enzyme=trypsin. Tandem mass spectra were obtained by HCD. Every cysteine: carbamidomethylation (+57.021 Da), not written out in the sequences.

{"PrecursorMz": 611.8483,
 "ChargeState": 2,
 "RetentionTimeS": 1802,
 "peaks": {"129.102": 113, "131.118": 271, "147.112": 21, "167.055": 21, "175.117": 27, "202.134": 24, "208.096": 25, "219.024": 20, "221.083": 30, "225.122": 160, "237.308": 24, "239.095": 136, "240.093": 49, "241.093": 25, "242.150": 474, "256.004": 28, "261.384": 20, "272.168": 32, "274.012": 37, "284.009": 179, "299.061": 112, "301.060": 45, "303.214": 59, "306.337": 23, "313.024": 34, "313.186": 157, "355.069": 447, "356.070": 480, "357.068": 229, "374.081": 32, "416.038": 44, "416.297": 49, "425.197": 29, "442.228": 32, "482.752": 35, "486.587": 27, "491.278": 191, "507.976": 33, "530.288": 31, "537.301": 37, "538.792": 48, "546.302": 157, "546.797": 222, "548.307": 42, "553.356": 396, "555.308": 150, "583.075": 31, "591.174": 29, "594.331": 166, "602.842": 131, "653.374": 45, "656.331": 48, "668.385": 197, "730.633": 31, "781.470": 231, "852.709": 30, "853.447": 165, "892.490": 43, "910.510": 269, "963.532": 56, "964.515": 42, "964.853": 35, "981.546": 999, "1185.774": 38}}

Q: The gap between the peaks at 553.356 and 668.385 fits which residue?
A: The gap amounts to 115.029; the matching residue is aspartate (D) at residue mass 115.027.

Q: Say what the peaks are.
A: y8 at 981.546; b2 at 242.150; y4 at 553.356; y7 at 910.510; y6 at 781.470; y9-17^2 at 546.797; y5 at 668.385; y8^2 at 491.278; b2-17 at 225.122; y9-18^2 at 546.302; b3 at 313.186; b5 at 555.308; prec-18^2 at 602.842; y1-18 at 129.102; y2 at 303.214; y8-18 at 963.532; y3 at 416.297; b9^2 at 538.792; y7-18 at 892.490; y8-17 at 964.515; b5-18 at 537.301; b4 at 442.228; b9-17^2 at 530.288; b4-17 at 425.197; y1 at 147.112

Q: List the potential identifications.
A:
1. LQAELDHLRK (99%)

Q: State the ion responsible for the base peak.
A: That's y8 at m/z 981.546, in other words the last 8 residues (AELDHLRK), charge 1+.

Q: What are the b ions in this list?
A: b2, b3, b4, b5 and b9.

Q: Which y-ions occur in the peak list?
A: y1, y2, y3, y4, y5, y6, y7 and y8.

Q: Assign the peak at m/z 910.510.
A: m/z 910.510 corresponds to y7, i.e. the last 7 residues (ELDHLRK), charge 1+.